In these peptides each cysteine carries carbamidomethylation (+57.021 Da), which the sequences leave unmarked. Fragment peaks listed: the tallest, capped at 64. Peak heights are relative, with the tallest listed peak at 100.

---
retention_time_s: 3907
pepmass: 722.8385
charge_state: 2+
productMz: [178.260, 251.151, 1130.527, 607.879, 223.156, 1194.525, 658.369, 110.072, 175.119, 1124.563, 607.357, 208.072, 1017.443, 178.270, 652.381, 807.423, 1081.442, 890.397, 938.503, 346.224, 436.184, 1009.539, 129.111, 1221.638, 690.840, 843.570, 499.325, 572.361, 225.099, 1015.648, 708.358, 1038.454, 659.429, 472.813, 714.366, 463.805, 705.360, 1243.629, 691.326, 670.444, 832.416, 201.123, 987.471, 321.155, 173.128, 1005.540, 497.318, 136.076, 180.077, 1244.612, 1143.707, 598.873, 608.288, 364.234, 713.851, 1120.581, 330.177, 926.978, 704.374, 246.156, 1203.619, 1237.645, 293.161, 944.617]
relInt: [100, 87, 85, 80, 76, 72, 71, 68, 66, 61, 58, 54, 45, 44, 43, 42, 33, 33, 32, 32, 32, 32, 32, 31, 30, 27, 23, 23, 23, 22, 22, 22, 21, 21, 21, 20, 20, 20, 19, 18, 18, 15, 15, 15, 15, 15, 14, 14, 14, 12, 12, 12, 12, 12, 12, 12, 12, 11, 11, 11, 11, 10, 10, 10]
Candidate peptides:
  HLLGAM[Oxidation]DCIAGDR | 90%
Error: +1.8 ppm
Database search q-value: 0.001
Observed mass: 1443.662 Da
Order not shown by the fragments: H1-L2, G4-D7, C8-D12
Ions assigned: 110.072 imm. H, 175.119 y1, 223.156 a2, 251.151 b2, 346.224 b3-H2O, 364.234 b3, 690.840 precursor-CH4SO^2, 691.326 y6, 1017.443 y10-CH4SO, 1081.442 y10, 1130.527 y11-CH4SO, 1194.525 y11

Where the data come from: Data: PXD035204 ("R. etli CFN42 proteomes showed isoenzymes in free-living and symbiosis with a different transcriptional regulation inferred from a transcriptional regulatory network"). Taxon: Rhizobium etli CFN 42. Recorded for this sample: strain: CFN42; material: free-living cells; setting: free-living culture; time: 6 h growth; medium: minimal medium with ammonium chloride and succinate. The enzyme used for digestion was trypsin. Peptides were fragmented with HCD and the spectra were recorded on LTQ.